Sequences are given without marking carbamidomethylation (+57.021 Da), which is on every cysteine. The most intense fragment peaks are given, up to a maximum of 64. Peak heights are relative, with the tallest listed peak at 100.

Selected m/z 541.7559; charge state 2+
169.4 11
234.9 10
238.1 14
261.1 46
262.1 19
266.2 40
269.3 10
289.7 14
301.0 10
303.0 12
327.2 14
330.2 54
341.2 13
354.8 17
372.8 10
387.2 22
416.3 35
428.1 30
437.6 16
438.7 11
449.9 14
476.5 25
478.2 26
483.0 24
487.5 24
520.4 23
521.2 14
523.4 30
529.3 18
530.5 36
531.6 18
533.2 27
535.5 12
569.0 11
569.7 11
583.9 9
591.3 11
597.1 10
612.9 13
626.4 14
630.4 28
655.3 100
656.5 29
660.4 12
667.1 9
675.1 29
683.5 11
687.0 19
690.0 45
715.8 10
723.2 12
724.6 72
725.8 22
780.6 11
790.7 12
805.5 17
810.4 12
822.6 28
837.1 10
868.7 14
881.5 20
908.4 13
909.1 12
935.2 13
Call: M[+15.9949]LS[+79.9663]PAALQR [high, 99%]
Formula: C42H76N13O16PS | Mass error: -1.7 ppm | Share of listed intensity explained: 24% | Neutral mass: 1081.497 Da
Fragment annotation:
  261.1 b(2)
  330.2 b(3)-98
  416.3 y(3)
  428.1 b(3)
  655.3 y(6)
  656.5 y(6) 13C
  810.4 b(8)-98
  908.4 b(8)

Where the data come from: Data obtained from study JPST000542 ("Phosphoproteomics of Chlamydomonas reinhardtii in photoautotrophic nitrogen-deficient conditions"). The study asks which phosphorylation events depend on the kinase TAR1 in Chlamydomonas reinhardtii under photoautotrophic nitrogen-deficient conditions with air containing 5% CO2. Wild type, the tar1-1 mutant and a third line (C1, probably a complemented line) were sampled at 0, 0.5 and 6 h, with four replicates each, for phosphoproteomics. Sample conditions: organism: Chlamydomonas reinhardtii; material: cells; genotype: wild type; medium: photoautotrophic, nitrogen-deficient, air with 5% CO2. The peptides come from proteins digested with trypsin. Run on LTQ Orbitrap. MS2 resolution: low (0.5 m/z tolerance).